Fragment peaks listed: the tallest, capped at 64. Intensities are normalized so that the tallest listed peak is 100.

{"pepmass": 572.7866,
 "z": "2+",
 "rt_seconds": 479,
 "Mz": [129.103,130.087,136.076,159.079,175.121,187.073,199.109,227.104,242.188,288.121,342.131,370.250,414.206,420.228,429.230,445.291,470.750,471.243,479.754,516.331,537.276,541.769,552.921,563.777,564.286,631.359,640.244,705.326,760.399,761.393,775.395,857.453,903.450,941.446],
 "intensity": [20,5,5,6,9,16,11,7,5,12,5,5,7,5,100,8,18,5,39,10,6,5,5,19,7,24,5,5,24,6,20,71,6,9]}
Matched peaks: 175.121 = y1+, 445.291 = y4+, 516.331 = y5+, 631.359 = y6+, 760.399 = y7+, 857.453 = y8+, 429.230 = y8++, 479.754 = y9++, 187.073 = b2+, 288.121 = b3+, 420.228 = y8-H2O++, 470.750 = y9-H2O++, 471.243 = y9-NH3++, 159.079 = a2+, 563.777 = parent-H2O++, 199.109 = TP internal, 227.104 = PE internal, 342.131 = PED internal
Top hit: ADTPEDAAKAR
Estimated confidence: 0.99
Modified residues: none
Elemental formula: C46H77N15O19
Precursor mass error: +5.8 ppm
Share of listed intensity explained: 76%
From protein: Pyruvate, phosphate dikinase (SAMN02745219_00017, A0A1M6A5N3)
Location: 538-548
Peptide ends: one end was not made by the enzyme
Stretches of unproven order: A1-D2, A8-A10

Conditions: Taxon: Desulfofundulus sp. TPOSR. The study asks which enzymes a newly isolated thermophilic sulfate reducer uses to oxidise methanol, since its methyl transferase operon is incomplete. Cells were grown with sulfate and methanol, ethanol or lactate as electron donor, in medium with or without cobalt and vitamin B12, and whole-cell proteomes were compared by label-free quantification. Proteins were digested with trypsin. Fragmentation was carried out by HCD, with Orbitrap Exploris 480 as the instrument.